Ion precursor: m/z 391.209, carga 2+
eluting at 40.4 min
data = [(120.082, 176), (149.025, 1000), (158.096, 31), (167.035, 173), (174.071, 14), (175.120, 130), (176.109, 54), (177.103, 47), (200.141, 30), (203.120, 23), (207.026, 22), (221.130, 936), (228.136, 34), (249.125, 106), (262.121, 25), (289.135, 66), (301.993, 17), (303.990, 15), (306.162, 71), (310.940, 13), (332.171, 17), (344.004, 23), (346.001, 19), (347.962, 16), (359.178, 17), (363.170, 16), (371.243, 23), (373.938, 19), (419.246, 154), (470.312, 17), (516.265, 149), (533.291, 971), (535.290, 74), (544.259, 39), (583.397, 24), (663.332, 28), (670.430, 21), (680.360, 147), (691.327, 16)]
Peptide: TFNLMR
Conf.: confident
Modifications: none | Molecular formula: C34H56N10O9S | Calculated mass: 780.3952 Da | Share of listed intensity explained: 65% | Cleavages seen: 5 of 5 | Neutral mass: 780.403 Da
Identified fragments: 120.082 F immonium; 158.096 y1-NH3; 175.120 y1; 200.141 internal NL-CO; 221.130 a2; 228.136 internal NL; 249.125 b2; 262.121 internal FN; 289.135 y2-NH3; 306.162 y2; 332.171 y5-NH3++; 359.178 internal NLM; 363.170 b3; 419.246 y3; 516.265 y4-NH3; 533.291 y4; 663.332 y5-NH3; 680.360 y5

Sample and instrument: The sample is from Homo sapiens. Digestion: trypsin. Fragmentation used: HCD.